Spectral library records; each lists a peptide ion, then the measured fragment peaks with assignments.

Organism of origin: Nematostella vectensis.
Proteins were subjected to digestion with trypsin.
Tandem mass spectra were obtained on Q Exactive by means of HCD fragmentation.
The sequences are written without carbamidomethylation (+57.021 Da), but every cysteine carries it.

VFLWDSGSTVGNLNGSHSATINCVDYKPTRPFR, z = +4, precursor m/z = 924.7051
261.159 7 FL internal
272.176 27 LW-CO internal
285.085 6
300.170 31 LW internal
302.114 17 WD internal
315.130 4
315.207 9
360.228 70 b3
387.224 9 y6^2
389.145 5 WDS internal
412.146 9
414.200 9
415.197 24 LWD internal
419.241 5 y3
430.156 11
451.272 4 y7^2
501.287 8
502.231 4 LWDS internal
511.213 4
518.310 11 a4
532.803 81 y8^2
546.306 18 b4
562.270 4 FLWD internal
661.333 10 b5
688.344 4
720.365 4
733.317 4
773.439 11 y6
774.383 9
776.887 15 y12^2
811.741 11 y21^3
812.420 7
826.640 4
830.644 11
830.899 10
833.929 4
849.748 13 y22^3
858.927 4
859.163 4
862.756 7
863.424 20
868.762 67 y23^3
883.949 14 y14^2
884.462 8
896.440 4
901.784 35 y24^3
915.945 4
919.472 14 y15^2
920.464 7
930.124 12
935.473 31 y25^3
953.129 8
958.806 11
962.986 31 y16^2
964.487 35 y26^3
977.817 8
978.143 21
983.490 45 y27^3
1000.817 4
1006.487 12
1006.824 32
1012.499 65 y28^3
1031.516 20 y17^2
1039.160 18
1044.833 24
1050.838 99 y29^3
1063.502 4
1064.612 20 y8
1065.599 10
1075.030 10 y18^2
1095.505 4
1100.857 7
1103.542 35 y19^2
1106.859 7
1107.195 29
1112.864 69 y30^3
1144.547 8
1150.558 18 y31^3
1151.543 16
1160.565 58 y20^2
1199.927 6
1217.116 24 y21^2
1266.115 10
1274.139 18 y22^2
1285.628 4
1294.140 17 y23-NH3^2
1294.626 27
1302.648 100 y23^2
1344.159 4
1352.185 23 y24^2
1402.693 12 y25^2
1446.720 4
1475.215 7
1518.727 10
1519.252 7
1575.760 7 y29^2
How sure: high

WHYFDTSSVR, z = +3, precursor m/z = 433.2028
97.931 2
98.985 10
101.071 11
102.055 9
110.072 16 H immonium
112.088 4 R-NH3 immonium
115.087 3
116.071 5
120.081 42 F immonium
129.102 12
130.065 10
130.086 3
132.081 9
136.076 26 Y immonium
142.123 3
143.118 5
147.113 7
157.134 3
158.060 3
158.093 7 y1-NH3
159.092 31 W immonium
159.112 7
166.061 3
169.134 5
170.060 9
171.076 4
173.092 6
173.129 4
175.072 3
175.119 40 y1
185.129 3
187.109 6
187.144 100
189.087 3
197.129 3
199.107 6
201.087 4
208.953 3
210.950 2
215.139 19
217.081 4
224.118 4
224.138 2
227.103 4
237.639 5
257.161 4 y2-NH3
271.177 3
273.134 3
274.187 13 y2
276.167 17
283.144 4
294.161 4
295.131 8
301.130 7
303.644 3
307.119 7
324.145 26 b2
344.193 2 y3-NH3
357.217 3
357.720 5
361.219 38 y3
366.642 3
376.208 3
391.195 4
401.178 6
412.231 3
428.252 2
430.239 2 y4-H2O
442.186 3
448.251 38 y4
450.762 3
451.266 10
458.238 2
458.297 2
475.268 4
487.207 12 b3
490.261 3
506.276 5
513.312 4
530.217 5
546.306 5
549.300 8 y5
563.223 4 HYFD internal
580.309 11
587.314 6
601.257 11
617.252 3
626.400 4
634.280 3 b4
646.312 2 y6-H2O
650.362 2
651.346 76
693.375 3
713.432 9
732.276 5
749.302 5 b5
764.439 5
765.411 3
793.390 2 y7-H2O
900.509 3
How sure: high

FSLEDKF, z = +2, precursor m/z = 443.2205
70.066 4
72.081 4
73.550 4
74.061 1
84.045 1 E-H2O immonium
84.081 4 K-NH3 immonium
86.097 40 L/I immonium
87.056 2
102.056 3 E immonium
104.053 1
110.071 5
112.087 2
120.081 100 F immonium
129.066 2
129.102 22
136.076 2
147.076 3
159.092 2
162.091 7
166.086 4 y1
173.129 5 SL-CO internal
175.072 2
175.119 3
183.113 2 SL-H2O internal
189.102 1
191.118 2
199.180 2
201.123 6 SL internal
207.113 22 a2
215.139 2 LE-CO internal
217.097 2 b2-H2O
218.150 1
226.119 7
227.176 1
235.108 8 b2
243.134 1 LE internal
244.129 11 DK internal
251.149 1
262.151 9
294.181 7 y2
307.680 3
330.175 1
337.151 2
355.162 2 EDK-H2O internal
358.160 2 LED internal
373.173 1 EDK internal
397.209 1
409.208 6 y3
445.194 1 SLED internal
455.745 1
464.211 2
464.748 1
520.241 4 y4-H2O
538.251 4 y4
614.349 3
651.336 5 y5
738.369 5 y6
How sure: high

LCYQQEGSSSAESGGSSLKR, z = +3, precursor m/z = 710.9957
147.112 16
157.108 10 y1-H2O
157.133 17
167.872 10
175.119 57 y1
178.361 9
197.128 16
199.689 9
204.134 21
217.084 9 ES internal
240.098 14
246.127 15 a2
257.096 22
266.081 11
274.123 100 b2
292.128 22 YQ internal
296.106 13
315.166 17
332.191 17
373.135 12
396.216 13 y8^2
420.192 10
539.782 16 y11^2
626.807 12 y13^2
655.321 16 y14^2
701.830 13
702.323 63
702.816 16
704.405 46 y7
706.311 48
716.321 57
719.845 24 y15^2
723.335 25
775.358 65 y16-NH3^2
783.875 20 y16^2
791.432 72 y8
821.329 17
830.391 23
833.421 14
838.894 19 y17-H2O^2
839.389 52 y17-NH3^2
847.903 15 y17^2
912.420 18
920.474 20 y9
920.923 14 y18-NH3^2
929.435 75 y18^2
935.447 14
991.518 17 y10
1078.544 15 y11
1089.504 25
1165.555 16
1191.558 19
1292.596 17 y14-NH3
1293.618 17
1309.630 18 y14
1944.047 13
How sure: high

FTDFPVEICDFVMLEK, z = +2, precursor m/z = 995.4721
147.113 24 y1
159.091 7
169.134 21
171.113 8
175.119 34
176.107 8
181.097 5
185.091 8
185.129 8
197.128 19
201.124 6
203.120 7
204.043 9
205.099 6
212.102 8
214.118 5
215.139 19
221.129 19 a2
223.036 8
227.141 5
227.176 6
228.134 9
229.118 5
231.114 8 b2-H2O
235.108 8
242.149 16
243.133 7
244.093 5
245.127 5
249.124 23 b2
253.093 20
258.145 11 y2-H2O
266.079 23
276.155 6 y2
282.109 6
284.089 7
288.200 5
300.120 46
326.171 23 PVE internal
341.217 5
345.224 11
346.140 43 b3-H2O
364.151 42 b3
371.193 12
376.197 6
399.188 12
403.166 6 EIC internal
410.169 6
414.275 5
426.221 11
439.254 8 PVEI internal
457.188 8
483.223 24
484.216 6
496.205 6
514.214 21
520.280 9 y4
599.289 5 PVEIC internal
644.317 6
720.345 10
740.361 21 y12^2
741.462 7
783.857 6
819.404 19
824.098 6
824.417 6
831.757 7
832.090 7
833.420 6
881.446 12 y7
901.433 6
903.921 7
923.526 20
957.492 6
968.949 9
982.485 21
984.019 6
1008.486 7
1041.473 26 y8
1069.509 51
1115.555 6
1126.570 8
1132.959 8
1154.561 12 y9
1155.580 9
1182.604 35
1283.597 11 y10
1329.662 38
1382.680 10 y11
1384.774 10
1385.740 8
1389.675 9
1410.786 17
1411.758 11
1427.808 100
1476.735 12
1477.716 10
1479.724 66 y12
1480.710 37
1591.754 21
How sure: high